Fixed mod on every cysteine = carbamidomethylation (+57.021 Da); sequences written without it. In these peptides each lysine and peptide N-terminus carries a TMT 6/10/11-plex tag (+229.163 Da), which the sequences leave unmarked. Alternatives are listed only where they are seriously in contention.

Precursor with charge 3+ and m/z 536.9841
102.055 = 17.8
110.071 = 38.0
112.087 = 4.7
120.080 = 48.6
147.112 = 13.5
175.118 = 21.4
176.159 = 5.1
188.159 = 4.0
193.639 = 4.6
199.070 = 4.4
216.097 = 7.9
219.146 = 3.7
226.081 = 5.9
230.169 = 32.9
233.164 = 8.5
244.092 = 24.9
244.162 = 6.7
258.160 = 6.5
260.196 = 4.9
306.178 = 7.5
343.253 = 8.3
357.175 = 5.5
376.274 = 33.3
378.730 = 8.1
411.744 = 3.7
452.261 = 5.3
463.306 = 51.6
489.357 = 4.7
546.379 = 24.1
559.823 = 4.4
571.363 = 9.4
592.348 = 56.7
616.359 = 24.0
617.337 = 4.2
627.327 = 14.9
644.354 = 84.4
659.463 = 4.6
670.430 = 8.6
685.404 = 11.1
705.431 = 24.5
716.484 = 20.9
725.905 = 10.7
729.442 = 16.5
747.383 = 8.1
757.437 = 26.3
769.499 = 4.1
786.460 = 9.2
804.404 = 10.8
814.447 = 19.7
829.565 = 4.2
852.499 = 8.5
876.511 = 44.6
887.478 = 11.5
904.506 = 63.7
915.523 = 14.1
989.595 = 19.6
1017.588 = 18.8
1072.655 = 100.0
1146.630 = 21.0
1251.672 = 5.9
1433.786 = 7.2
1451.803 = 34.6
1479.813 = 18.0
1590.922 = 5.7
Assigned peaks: immonium E (102.055) | immonium R-NH3 (112.087) | immonium F (120.080) | b1²⁺ (193.639) | tag ion (230.169) | b2²⁺ (258.160) | y1 (376.274) | y2 (463.306) | y3 (592.348) | a3 (616.359) | b8²⁺ (617.337) | b3-NH3 (627.327) | b3 (644.354) | y4 (705.431) | a4 (729.442) | b4 (757.437) | y5 (852.499) | a5 (876.511) | b5-NH3 (887.478) | b5 (904.506) | a6 (989.595) | b6 (1017.588) | b7 (1146.630)
What it could be:
1) REEIFIESK	confident
Error: +1.0 ppm | Bond coverage: 8 of 8 | Species: Nematostella vectensis | Neutral mass: 1607.930 Da

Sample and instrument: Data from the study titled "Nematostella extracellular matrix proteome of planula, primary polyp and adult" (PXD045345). Sample origin: Nematostella vectensis. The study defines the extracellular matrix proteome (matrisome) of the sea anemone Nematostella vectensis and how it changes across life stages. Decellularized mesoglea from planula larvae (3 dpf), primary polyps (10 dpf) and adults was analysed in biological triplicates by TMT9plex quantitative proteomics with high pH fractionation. The peptides come from proteins digested with trypsin. Measurements were performed with Q Exactive as the instrument.